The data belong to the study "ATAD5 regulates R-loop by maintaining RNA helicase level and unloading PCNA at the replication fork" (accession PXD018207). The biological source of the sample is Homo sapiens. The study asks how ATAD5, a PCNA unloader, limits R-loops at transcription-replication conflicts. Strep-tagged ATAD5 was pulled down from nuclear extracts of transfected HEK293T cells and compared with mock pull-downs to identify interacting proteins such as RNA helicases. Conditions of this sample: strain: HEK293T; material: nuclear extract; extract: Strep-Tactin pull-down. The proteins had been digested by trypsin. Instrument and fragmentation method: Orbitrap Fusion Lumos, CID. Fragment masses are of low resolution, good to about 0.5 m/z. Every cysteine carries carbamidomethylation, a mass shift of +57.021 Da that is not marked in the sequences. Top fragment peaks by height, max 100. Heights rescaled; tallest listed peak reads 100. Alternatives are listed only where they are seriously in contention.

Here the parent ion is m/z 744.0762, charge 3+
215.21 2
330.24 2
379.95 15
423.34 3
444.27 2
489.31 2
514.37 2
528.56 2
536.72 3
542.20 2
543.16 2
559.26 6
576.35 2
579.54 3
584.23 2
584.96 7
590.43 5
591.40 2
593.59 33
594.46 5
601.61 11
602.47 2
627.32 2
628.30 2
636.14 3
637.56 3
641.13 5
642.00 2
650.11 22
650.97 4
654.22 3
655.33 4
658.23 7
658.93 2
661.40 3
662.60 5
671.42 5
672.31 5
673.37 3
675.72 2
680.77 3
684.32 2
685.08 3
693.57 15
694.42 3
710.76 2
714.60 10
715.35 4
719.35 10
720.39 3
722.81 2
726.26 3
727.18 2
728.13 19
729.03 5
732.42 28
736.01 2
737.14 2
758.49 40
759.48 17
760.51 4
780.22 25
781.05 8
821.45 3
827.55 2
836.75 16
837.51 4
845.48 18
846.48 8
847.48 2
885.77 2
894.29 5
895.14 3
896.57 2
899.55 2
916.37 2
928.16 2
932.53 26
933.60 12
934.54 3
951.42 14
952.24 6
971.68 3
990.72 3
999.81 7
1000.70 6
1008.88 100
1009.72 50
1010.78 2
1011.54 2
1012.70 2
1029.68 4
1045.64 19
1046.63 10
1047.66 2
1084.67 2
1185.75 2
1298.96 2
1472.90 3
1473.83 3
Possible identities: {"(ac)-TADHHQLRSLTGLIRNLSR": "80%"}
Peak identities:
b3+: 330.24
y6++: 379.95
b7++: 423.34
y4+: 489.31
b10++: 601.61
y12++: 693.57
b6-NH3+: 715.35
b13-H2O++: 728.13
b6+: 732.42
y6+: 758.49
y6+ 13C: 759.48
b7+: 845.48
b7+ 13C: 846.48
y16++: 951.42
y17++: 1008.88
y9+: 1029.68
b13+: 1472.90
b13+ 13C: 1473.83